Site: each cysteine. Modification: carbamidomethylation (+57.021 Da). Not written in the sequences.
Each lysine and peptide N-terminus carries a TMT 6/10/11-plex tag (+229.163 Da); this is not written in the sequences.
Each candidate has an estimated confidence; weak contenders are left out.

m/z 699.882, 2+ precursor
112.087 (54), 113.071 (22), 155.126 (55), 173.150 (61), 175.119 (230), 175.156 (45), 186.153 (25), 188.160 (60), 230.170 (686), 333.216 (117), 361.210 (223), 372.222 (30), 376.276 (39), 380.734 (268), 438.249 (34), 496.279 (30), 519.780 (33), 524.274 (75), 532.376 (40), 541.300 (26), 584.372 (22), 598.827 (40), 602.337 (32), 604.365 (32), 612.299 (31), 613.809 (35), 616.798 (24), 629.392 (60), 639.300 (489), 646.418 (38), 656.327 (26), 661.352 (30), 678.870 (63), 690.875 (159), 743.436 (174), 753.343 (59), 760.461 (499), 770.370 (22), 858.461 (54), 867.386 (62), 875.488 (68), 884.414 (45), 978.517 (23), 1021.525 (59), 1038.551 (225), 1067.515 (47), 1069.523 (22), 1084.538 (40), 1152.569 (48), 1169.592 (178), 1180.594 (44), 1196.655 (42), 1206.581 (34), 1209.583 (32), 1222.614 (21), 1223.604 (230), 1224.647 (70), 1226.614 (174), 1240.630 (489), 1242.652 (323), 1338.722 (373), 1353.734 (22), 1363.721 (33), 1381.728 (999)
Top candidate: MYDNNKR
Confidence: 0.99
Modifications: only the fixed ones | Share of listed intensity explained: 50% | Bond coverage: 6 of 6 | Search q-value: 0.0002 | Precursor neutral mass: 1397.749 Da | Order taken from the database: none
Marked peaks: 112.087 [imm(R-NH3)]; 175.119 [y1]; 230.170 [intact tag]; 333.216 [a1]; 361.210 [b1]; 372.222 [y4-NH3++]; 380.734 [y4++]; 438.249 [y5++]; 496.279 [a2]; 519.780 [y6++]; 524.274 [b2]; 532.376 [y2]; 629.392 [y3-NH3]; 639.300 [b3]; 646.418 [y3]; 690.875 [precursor-H2O++]; 743.436 [y4-NH3]; 753.343 [b4]; 760.461 [y4]; 858.461 [y5-NH3]; 867.386 [b5]; 875.488 [y5]; 1021.525 [y6-NH3]; 1038.551 [y6]; 1196.655 [a6]; 1224.647 [b6]

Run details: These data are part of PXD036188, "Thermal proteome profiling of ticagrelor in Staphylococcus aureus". Taxonomy: Staphylococcus aureus. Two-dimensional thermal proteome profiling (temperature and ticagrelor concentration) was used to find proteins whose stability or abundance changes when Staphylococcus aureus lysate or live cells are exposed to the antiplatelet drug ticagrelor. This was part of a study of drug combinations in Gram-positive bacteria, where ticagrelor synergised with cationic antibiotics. Conditions of this sample: tmt mix: ticagrelor doses and temperatures (2D thermal proteome profiling). The peptides come from proteins digested with trypsin. Instrument of acquisition: Q Exactive.